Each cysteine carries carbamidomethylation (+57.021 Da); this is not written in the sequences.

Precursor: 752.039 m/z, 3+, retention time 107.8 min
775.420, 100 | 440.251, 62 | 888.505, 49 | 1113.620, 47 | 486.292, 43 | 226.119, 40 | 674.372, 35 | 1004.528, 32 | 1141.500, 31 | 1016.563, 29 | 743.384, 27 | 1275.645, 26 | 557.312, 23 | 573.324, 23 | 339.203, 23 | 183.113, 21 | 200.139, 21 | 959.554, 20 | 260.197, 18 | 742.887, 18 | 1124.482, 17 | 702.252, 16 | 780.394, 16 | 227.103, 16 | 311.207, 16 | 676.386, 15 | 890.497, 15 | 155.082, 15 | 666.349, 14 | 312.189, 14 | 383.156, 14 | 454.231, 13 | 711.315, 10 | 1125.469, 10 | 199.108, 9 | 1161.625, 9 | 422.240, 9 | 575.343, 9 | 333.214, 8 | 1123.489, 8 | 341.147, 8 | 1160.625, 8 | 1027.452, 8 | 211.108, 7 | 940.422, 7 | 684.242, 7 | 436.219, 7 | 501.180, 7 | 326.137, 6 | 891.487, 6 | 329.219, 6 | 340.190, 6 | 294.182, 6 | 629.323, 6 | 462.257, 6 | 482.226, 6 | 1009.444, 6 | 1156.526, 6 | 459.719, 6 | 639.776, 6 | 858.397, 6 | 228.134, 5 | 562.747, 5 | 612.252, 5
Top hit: TPLQPENCSNPGAITTSPEIK 99%
PTMs: only the fixed ones; Formula: C95H156N26O35S; Intensity explained: 62%; Bond coverage: 15 of 20; Protein match: Outer membrane protein assembly factor BamA (bamA, A0A3N5CK38); Location: 630-650; Protein's organism: Helicobacter pylori; Order not fixed by the main ion series: T1-P2, P5-E6, G12-A13, P18-E19, I20-K21
Annotation:
m/z 775.420: y7
m/z 440.251: b4
m/z 888.505: y8
m/z 1113.620: y11
m/z 486.292: y4
m/z 226.119: internal QP
m/z 674.372: y6
m/z 1141.500: b10
m/z 1016.563: y10
m/z 557.312: y11++
m/z 573.324: y5
m/z 339.203: internal PLQ
m/z 260.197: y2
m/z 702.252: internal PENCSN
m/z 780.394: b7
m/z 227.103: internal PE
m/z 155.082: internal PG
m/z 666.349: b6
m/z 312.189: b3
m/z 199.108: b2
m/z 422.240: b4-H2O
m/z 1123.489: b10-H2O
m/z 341.147: internal PEN
m/z 1027.452: b9
m/z 940.422: b8
m/z 501.180: internal PENC
m/z 294.182: b3-H2O
m/z 1009.444: b9-H2O
Another precursor seems to contribute: QVDGVNDVTLESVK (2+, m/z 751.89): b2 228.134, y3 333.214, y4 462.257, y5 575.343, y6 676.386, y9 1004.528, y11 1160.625, y12 1275.645

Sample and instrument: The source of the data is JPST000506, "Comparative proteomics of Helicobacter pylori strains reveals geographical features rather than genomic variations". Sample details: organism: Helicobacter pylori. The digest was prepared with trypsin.